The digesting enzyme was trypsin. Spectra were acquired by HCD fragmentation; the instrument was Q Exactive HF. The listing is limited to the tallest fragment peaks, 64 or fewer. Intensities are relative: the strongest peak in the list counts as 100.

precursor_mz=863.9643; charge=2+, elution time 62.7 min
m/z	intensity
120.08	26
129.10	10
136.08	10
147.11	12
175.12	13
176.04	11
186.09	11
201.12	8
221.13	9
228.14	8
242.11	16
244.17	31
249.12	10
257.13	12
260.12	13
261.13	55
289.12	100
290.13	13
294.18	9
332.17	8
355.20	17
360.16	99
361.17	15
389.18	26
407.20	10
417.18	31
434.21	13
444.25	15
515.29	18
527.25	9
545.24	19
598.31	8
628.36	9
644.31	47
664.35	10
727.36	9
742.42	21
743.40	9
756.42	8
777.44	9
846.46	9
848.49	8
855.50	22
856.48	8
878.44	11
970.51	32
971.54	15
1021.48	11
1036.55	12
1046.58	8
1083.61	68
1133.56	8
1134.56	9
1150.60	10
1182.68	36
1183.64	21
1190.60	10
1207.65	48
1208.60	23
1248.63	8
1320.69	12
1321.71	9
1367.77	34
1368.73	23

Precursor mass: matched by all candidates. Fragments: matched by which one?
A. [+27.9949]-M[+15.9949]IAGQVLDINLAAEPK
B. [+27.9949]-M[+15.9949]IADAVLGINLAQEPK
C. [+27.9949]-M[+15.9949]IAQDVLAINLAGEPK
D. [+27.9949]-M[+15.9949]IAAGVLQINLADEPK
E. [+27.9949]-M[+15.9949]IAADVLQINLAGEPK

Answer: A
For the b and y ions, the match counts are 16 for A, 6 for B, 6 for C, 6 for D and 6 for E.

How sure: 0.90
Peak identities:
ion	m/z
y1-H2O	129.10
y1	147.11
b1	176.04
int. GQ	186.09
int. QV	228.14
y2	244.17
int. AGQ	257.13
a2	261.13
b2	289.12
a3	332.17
y3-H2O	355.20
b3	360.16
b4	417.18
y4	444.25
y5	515.29
b5	545.24
b6	644.31
y7	742.42
y8	855.50
y9	970.51
y10	1083.61
y11	1182.68
y13	1367.77